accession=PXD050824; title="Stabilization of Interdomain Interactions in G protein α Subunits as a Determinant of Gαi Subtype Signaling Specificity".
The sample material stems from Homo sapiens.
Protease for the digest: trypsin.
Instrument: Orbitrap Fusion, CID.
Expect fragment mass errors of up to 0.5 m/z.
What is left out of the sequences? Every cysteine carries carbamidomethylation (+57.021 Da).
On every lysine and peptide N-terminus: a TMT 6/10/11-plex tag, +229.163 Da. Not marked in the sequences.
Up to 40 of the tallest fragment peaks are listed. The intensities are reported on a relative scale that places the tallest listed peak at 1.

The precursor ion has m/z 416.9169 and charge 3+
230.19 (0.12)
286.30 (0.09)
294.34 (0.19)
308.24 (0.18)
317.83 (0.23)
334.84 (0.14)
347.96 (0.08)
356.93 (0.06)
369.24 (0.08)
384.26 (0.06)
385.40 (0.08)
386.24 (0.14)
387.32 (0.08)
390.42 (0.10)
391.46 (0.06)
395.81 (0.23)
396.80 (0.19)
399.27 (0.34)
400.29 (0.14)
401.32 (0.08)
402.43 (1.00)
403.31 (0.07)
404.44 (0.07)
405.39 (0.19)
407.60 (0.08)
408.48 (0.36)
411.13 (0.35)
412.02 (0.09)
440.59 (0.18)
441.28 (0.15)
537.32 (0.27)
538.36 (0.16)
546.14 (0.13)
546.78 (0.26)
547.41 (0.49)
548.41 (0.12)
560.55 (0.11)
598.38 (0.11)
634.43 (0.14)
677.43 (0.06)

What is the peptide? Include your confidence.
RGATPPAPPR 0.99

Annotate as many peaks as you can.
* 369.24 = y3
* 537.32 = y5
* 634.43 = y6
* 317.83 = y6^2
* 386.24 = b1
* 308.24 = b4^2
* 356.93 = b5^2
* 405.39 = b6^2
* 598.38 = b4-NH3
* 411.13 = precursor-H2O^3